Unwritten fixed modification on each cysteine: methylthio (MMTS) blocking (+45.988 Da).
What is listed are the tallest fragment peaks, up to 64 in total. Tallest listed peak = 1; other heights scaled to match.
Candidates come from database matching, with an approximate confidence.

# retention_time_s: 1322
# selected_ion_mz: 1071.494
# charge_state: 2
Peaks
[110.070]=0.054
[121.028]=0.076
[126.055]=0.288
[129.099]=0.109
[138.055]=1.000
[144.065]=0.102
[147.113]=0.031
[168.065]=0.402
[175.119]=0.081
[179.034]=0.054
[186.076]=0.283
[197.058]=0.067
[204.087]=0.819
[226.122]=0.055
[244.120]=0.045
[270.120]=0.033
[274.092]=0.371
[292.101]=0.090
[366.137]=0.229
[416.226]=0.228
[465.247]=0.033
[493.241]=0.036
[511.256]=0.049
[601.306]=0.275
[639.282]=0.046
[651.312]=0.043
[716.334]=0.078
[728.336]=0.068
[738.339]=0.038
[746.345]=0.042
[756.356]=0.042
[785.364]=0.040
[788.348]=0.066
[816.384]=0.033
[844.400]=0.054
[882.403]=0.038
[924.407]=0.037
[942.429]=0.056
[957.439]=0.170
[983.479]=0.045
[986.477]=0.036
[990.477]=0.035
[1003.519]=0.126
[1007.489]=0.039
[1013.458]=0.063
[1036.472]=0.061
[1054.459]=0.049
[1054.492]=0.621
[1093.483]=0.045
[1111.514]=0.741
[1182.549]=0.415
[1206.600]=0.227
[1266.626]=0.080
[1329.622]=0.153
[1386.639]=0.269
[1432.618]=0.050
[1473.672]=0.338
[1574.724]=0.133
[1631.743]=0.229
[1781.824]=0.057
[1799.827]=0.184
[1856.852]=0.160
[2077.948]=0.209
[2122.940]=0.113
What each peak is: y1 +R 175.119, y4 +P[+15.9949]GA 416.226, y6 +GQ 601.306, y7 +D 716.334, y9 +GA 844.400, y10 +P[+15.9949] 957.439, y11 +P 1054.492, y12 +G 1111.514, y13 +A 1182.549, y14 +F 1329.622, y15 +G 1386.639, y16 +S 1473.672, y17 +T 1574.724, y18 +G 1631.743, y20 +PA 1799.827, y21 +G 1856.852, b6 511.256, b9 +GTS 756.356, y11-H2O 1036.472, y16-H2O²⁺ 728.336, y20-H2O 1781.824, b6-H2O 493.241, b8-H2O 651.312, b9-H2O 738.339, b11-H2O 942.429
Leading candidate: GEVGPAGTSGFAGPP[+15.9949]GADGQP[+15.9949]GAR
Match probability: 0.75

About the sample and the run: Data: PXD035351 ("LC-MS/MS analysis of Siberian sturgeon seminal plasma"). The sample originates from Acipenser baerii. Conditions of this sample: material: seminal plasma; treatment: LH-RH injection. Protein digestion was performed with trypsin. Acquired on Orbitrap Exploris 480.